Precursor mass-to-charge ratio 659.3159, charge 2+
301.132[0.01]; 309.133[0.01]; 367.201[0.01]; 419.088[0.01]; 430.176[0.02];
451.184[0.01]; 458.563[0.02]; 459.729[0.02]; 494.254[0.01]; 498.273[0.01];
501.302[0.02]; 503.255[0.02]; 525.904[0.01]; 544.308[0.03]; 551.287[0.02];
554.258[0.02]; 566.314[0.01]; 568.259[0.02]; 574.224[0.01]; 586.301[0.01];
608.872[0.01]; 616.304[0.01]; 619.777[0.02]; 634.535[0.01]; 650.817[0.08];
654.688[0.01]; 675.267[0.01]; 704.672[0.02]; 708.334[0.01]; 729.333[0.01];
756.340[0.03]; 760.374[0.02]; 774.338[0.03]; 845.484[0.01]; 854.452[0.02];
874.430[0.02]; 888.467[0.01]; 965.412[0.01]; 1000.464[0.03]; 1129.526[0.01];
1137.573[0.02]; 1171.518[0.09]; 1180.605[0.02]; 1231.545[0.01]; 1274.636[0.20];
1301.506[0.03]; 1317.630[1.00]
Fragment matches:
mz,ion
494.254,y8++
760.374,y6
874.430,y7
1171.518,b10
Proposed peptides:
1) SENINH[Carbamidomethyl]NSAFK [doubtful]
Neutral mass: 1316.617 Da

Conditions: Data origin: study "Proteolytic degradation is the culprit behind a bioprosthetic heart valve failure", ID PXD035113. The sample was prepared from Homo sapiens. Peptides were generated by digestion with trypsin. Recorded on maXis.